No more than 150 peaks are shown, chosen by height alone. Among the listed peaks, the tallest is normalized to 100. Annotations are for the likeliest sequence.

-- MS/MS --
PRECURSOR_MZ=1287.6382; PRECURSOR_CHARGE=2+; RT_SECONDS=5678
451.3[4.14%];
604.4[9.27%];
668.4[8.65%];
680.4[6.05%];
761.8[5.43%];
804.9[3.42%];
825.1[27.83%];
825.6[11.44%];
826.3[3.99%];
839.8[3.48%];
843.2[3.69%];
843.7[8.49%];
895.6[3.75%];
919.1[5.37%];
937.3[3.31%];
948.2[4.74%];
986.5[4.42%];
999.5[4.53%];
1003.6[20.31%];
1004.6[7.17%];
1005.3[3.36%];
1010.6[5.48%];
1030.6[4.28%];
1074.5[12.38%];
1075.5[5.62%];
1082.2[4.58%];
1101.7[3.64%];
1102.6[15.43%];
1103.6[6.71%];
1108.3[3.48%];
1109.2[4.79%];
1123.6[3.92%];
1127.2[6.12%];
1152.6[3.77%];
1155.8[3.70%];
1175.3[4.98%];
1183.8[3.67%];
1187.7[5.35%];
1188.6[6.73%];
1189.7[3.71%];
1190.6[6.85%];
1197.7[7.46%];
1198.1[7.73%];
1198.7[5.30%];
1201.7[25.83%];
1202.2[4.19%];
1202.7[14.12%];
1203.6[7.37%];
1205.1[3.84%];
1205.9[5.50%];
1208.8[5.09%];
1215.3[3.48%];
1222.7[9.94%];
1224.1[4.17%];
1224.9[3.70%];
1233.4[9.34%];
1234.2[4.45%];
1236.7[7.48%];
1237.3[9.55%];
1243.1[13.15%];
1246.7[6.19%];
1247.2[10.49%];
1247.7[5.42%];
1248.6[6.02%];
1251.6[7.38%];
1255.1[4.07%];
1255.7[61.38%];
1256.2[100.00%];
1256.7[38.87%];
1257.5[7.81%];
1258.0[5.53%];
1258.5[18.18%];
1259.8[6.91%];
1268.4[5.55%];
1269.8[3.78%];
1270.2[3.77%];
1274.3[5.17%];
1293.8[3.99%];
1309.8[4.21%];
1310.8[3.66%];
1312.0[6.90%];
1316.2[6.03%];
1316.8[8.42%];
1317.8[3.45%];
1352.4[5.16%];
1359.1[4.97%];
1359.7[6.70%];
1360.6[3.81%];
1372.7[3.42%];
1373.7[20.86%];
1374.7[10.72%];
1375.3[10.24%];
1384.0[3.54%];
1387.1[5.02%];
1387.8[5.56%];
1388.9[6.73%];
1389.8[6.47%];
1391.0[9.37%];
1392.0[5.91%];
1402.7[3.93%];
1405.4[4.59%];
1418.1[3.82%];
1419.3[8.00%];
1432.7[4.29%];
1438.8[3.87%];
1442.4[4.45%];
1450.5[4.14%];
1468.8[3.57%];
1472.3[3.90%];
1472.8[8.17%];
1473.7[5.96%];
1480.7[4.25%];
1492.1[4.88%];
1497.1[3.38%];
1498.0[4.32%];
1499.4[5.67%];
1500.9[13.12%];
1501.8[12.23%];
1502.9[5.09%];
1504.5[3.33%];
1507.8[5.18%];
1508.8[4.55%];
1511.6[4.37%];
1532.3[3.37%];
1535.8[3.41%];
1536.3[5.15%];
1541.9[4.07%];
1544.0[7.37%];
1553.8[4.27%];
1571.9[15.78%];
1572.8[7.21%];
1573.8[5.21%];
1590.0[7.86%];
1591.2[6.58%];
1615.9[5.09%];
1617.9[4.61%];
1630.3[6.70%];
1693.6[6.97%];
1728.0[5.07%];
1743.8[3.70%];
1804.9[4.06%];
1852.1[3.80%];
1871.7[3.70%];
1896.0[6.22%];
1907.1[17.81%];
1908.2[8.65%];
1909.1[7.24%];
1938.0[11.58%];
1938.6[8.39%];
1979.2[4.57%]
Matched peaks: 1201.7 y7, 1373.7 b9, 1003.6 y5, 1258.5 b8, 1907.1 y13, 1571.9 b11, 1102.6 y6, 1500.9 y10, 1074.5 b6, 1501.8 y10 isotope, 825.6 y4-H2O, 1374.7 b9 isotope, 668.4 b3, 1908.2 y13 isotope, 843.7 y4, 1316.8 y8, 1472.8 b10, 1572.8 b11 isotope, 1004.6 y5 isotope, 1103.6 y6 isotope, 680.4 y3, 1473.7 b10 isotope, 1075.5 b6 isotope, 1387.8 y9, 1187.7 b7, 1615.9 y11, 1553.8 b11-H2O, 451.3 y1, 1317.8 y8 isotope
Proposed peptide: [TMTpro]-TM[Oxidation]DYQDLADVVC[Carbamidomethyl]YTQK[TMTpro] (confidence 0.99)
Modified residues: a TMTpro tag on the N-terminus, oxidation on M2, carbamidomethylation on C12 and a TMTpro tag on K16 | Chemical formula: C99[13C]14H178N22[15N]4O37S2 | Theoretical neutral mass: 2573.2639 Da | Bond coverage: 11 of 15 | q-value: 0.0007 | Order not shown by the fragments: T1-D3, Y4-Q5, T14-Q15

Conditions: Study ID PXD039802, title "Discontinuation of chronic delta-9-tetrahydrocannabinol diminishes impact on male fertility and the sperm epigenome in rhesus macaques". Sample species: Macaca mulatta. Experimental condition: run type: fraction series; material: seminal fluid; mixed conditions: pre-THC, moderate THC, heavy THC and post-discontinuation samples plus pooled reference. The proteins underwent trypsin digestion. Instrument for these spectra: Orbitrap Fusion. Low-resolution MS/MS; allow 0.5 m/z on fragment masses.